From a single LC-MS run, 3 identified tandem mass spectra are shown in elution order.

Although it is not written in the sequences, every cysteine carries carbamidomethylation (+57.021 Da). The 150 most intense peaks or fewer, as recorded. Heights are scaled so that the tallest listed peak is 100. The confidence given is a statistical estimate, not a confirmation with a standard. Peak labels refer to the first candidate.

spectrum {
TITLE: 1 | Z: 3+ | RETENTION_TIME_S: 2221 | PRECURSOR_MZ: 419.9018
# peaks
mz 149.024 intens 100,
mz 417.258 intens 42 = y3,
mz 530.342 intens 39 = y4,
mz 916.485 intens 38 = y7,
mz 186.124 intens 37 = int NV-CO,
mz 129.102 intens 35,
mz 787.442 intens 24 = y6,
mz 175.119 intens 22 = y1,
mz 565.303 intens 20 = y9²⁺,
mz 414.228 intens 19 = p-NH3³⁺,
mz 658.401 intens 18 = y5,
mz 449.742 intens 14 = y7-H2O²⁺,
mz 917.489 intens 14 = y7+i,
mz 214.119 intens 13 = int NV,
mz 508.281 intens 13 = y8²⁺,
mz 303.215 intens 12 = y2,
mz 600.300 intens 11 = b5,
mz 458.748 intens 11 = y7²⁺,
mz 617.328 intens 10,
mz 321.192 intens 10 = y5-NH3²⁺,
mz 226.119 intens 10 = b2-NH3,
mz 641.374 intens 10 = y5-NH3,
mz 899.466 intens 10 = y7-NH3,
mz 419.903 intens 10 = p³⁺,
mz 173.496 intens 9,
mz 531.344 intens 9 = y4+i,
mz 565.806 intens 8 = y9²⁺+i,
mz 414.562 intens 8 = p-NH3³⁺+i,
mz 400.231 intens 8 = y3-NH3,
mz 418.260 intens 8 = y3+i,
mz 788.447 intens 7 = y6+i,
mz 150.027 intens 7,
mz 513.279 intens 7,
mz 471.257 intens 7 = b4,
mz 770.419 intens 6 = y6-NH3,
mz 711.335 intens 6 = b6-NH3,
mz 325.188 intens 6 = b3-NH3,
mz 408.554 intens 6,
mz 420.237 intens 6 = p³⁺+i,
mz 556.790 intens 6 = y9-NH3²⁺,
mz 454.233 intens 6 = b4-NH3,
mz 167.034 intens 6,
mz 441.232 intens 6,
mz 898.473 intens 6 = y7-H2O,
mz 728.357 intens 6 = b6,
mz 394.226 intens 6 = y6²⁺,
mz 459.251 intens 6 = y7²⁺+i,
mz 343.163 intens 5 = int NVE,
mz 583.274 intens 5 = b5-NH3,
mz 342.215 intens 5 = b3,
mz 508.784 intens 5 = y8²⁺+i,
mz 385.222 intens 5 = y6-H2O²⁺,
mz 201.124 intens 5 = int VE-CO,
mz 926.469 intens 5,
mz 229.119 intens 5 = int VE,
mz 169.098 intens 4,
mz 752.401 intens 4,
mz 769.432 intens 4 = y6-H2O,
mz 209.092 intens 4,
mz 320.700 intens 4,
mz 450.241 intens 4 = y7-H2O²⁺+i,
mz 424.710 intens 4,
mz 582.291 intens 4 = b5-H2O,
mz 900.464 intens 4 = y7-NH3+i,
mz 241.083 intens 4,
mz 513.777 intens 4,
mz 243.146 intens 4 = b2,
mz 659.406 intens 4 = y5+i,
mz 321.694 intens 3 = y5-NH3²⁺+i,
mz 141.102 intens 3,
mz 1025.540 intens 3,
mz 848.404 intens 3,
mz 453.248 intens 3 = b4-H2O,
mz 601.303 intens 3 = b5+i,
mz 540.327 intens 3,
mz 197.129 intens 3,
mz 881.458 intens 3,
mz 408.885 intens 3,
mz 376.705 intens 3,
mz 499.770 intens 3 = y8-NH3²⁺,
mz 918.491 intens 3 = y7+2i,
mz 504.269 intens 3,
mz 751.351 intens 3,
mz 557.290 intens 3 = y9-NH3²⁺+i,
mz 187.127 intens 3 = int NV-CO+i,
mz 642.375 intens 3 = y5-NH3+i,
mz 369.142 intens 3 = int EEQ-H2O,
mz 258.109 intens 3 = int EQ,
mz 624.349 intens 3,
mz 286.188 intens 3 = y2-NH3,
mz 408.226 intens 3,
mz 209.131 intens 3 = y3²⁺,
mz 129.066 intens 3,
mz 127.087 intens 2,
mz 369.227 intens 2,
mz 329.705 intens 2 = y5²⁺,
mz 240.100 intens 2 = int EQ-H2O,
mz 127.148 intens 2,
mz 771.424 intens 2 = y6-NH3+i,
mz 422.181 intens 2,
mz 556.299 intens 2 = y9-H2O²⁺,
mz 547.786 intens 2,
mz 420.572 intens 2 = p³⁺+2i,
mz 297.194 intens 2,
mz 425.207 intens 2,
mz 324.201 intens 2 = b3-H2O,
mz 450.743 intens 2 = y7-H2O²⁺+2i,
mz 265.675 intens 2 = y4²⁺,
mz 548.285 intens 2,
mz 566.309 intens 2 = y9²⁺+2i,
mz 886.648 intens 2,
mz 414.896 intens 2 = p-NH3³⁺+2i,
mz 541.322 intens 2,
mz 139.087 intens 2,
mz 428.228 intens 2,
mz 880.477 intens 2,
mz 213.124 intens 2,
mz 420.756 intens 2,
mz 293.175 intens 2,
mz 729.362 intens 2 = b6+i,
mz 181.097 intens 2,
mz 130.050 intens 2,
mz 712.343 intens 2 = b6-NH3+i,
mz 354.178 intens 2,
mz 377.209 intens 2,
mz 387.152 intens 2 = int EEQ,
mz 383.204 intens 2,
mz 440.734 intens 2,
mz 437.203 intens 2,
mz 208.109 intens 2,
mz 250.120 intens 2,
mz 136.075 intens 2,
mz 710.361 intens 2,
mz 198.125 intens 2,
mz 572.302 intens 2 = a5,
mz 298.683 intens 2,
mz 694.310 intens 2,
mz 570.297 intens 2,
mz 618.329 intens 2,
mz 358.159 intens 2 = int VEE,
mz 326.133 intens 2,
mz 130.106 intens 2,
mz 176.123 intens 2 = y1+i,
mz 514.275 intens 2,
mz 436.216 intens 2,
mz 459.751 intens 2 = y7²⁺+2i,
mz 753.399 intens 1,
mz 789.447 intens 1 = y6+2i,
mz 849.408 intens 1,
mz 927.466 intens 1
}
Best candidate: KNVEEQLNKR (prob. 99%)
Mods: none
Formula: C52H92N18O18
Explained intensity: 66%
Backbone bonds with an ion: 9 of 9
Stretches of unproven order: none

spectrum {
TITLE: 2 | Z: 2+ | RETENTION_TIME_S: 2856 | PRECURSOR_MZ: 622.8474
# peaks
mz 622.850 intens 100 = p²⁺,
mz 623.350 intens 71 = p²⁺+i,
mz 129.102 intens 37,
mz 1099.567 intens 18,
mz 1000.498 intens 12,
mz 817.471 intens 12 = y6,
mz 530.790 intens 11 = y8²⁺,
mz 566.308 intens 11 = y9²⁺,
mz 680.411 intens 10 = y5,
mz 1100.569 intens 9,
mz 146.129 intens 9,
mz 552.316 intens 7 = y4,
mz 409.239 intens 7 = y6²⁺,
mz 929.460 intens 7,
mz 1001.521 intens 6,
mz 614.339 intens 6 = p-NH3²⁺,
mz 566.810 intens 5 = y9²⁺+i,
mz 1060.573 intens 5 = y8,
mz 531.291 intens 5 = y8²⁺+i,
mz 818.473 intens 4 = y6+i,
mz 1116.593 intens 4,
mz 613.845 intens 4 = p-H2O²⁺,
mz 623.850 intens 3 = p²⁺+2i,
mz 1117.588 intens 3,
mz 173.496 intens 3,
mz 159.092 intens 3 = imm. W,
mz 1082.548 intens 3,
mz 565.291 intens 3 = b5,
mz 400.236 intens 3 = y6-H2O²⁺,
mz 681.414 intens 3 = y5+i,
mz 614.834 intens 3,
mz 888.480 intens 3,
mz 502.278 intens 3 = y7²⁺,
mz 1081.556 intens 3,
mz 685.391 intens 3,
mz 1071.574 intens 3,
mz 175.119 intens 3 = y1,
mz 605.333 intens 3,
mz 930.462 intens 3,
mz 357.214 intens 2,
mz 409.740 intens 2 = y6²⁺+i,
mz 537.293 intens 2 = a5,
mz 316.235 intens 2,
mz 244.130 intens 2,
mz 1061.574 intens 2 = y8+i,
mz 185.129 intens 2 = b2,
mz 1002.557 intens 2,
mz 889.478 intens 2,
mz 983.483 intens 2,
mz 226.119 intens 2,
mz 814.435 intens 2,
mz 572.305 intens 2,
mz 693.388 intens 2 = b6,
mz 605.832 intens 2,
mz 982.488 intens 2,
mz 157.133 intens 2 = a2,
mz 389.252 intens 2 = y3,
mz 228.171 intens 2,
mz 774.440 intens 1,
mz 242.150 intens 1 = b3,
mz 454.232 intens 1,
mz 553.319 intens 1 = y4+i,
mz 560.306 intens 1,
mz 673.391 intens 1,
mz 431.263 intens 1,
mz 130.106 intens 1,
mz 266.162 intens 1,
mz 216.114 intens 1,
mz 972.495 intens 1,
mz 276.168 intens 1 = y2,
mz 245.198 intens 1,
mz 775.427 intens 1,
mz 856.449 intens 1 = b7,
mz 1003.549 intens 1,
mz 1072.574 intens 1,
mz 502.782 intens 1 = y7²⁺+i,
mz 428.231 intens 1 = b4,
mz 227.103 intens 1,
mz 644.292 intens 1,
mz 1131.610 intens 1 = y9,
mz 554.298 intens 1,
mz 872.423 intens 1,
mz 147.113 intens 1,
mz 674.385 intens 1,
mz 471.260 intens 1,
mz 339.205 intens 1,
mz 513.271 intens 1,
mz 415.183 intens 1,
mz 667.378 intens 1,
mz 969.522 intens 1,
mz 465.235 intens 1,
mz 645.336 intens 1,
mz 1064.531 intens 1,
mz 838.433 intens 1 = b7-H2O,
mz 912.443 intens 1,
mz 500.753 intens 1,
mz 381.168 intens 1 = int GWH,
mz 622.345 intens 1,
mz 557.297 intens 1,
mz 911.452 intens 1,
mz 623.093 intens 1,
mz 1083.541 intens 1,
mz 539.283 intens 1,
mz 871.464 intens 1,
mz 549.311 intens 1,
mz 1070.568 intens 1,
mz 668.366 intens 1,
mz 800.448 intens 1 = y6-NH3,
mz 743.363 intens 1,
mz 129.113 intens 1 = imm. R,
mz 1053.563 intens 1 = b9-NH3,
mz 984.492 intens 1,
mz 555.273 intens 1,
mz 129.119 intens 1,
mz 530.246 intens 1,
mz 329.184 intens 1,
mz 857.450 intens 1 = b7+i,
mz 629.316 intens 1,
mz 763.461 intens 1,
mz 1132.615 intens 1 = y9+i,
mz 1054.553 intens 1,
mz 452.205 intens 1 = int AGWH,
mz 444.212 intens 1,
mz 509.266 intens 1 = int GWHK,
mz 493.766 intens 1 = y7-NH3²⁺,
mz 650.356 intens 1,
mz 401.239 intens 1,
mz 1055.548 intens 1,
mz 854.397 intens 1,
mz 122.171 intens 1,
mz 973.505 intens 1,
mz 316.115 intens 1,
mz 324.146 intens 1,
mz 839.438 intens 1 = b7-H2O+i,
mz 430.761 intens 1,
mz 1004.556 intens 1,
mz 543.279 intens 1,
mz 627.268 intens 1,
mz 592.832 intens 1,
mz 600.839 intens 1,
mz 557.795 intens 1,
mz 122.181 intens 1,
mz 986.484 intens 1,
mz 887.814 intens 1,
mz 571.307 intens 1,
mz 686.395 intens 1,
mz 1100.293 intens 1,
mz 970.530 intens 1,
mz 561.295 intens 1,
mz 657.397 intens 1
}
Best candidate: LAGWHKYLTR (prob. 99%)
Mods: none
Formula: C59H89N17O13
Explained intensity: 60%
Backbone bonds with an ion: 9 of 9
Stretches of unproven order: none

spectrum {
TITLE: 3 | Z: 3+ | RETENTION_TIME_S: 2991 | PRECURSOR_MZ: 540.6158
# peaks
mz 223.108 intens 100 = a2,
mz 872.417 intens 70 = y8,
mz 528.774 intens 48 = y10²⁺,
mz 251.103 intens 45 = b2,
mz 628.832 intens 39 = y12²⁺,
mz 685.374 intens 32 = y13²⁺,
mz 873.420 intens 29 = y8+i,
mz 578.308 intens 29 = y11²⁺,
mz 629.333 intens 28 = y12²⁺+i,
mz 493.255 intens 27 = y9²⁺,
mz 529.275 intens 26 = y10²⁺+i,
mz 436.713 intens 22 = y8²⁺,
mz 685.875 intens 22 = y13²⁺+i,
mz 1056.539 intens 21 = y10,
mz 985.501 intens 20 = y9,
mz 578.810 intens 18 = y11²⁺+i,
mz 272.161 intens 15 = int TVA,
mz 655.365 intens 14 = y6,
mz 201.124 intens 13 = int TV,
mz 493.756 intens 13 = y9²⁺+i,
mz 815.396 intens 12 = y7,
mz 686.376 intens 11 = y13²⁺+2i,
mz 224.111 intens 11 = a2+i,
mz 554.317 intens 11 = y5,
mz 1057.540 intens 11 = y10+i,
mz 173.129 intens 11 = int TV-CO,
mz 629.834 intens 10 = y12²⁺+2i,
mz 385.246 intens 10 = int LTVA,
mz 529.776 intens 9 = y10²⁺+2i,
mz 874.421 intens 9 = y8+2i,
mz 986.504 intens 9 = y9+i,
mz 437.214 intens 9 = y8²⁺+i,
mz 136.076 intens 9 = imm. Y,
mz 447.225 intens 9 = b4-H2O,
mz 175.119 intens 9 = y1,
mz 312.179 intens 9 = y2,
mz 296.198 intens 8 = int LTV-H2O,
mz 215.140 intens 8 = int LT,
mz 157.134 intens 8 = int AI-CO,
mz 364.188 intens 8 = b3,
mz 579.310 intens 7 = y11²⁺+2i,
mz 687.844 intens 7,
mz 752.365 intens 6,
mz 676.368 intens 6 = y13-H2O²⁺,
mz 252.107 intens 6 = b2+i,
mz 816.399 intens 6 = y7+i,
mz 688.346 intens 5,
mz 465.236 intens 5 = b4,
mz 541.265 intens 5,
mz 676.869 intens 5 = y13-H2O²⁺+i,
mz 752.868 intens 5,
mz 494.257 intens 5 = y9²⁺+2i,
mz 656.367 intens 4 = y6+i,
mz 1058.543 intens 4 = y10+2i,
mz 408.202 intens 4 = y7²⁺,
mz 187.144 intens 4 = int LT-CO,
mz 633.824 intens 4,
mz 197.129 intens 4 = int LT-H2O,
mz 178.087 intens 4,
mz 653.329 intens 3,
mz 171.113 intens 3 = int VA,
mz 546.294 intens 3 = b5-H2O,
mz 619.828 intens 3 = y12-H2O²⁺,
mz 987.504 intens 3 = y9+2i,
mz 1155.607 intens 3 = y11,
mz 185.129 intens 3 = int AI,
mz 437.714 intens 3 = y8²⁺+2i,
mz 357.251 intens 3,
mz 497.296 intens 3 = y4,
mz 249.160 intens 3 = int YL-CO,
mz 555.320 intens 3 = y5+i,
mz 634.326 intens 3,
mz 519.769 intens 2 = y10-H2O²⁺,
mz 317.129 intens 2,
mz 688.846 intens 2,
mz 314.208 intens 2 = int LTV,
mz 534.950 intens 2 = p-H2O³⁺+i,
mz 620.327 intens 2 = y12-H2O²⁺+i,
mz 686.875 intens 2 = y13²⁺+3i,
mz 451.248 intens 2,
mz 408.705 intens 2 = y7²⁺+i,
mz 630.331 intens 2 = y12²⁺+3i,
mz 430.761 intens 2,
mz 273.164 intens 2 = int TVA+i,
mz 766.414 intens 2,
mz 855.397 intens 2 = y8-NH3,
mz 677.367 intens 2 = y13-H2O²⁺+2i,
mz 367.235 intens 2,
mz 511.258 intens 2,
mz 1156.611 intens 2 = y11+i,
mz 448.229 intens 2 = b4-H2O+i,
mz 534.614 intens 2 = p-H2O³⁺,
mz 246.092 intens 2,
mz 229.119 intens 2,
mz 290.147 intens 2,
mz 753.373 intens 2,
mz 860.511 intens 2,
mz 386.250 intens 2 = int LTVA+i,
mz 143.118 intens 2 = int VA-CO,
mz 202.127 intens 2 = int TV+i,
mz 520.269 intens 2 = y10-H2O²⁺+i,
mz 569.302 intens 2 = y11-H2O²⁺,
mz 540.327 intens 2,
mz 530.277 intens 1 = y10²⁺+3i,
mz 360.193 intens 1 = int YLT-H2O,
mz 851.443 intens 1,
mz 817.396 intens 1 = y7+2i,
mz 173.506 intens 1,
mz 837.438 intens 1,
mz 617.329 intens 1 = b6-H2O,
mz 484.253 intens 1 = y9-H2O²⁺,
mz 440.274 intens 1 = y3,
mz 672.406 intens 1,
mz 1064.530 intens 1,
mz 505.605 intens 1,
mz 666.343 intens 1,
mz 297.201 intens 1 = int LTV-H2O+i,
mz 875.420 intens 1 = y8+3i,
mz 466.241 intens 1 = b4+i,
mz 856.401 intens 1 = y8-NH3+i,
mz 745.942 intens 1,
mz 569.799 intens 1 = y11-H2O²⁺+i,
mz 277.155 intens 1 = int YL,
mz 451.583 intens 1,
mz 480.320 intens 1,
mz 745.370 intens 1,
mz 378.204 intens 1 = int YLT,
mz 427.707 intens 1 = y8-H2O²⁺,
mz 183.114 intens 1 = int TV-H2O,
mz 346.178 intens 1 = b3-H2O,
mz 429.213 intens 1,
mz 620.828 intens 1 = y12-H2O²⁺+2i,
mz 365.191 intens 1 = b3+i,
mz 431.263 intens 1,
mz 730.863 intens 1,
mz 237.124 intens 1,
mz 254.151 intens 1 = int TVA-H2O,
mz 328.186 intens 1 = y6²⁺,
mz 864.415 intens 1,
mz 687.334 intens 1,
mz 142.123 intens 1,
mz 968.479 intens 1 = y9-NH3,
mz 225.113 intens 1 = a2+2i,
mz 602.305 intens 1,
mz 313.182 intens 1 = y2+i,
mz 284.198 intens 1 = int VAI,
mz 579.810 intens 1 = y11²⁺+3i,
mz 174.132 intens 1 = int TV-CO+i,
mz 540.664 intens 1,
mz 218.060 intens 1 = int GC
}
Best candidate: SYLTVAIGCTGGKHR (prob. 99%)
Mods: only the fixed ones
Formula: C69H114N22O21S
Explained intensity: 91%
Backbone bonds with an ion: 13 of 14
Stretches of unproven order: S1-Y2

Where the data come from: The protease used was trypsin. Fragmentation method: HCD.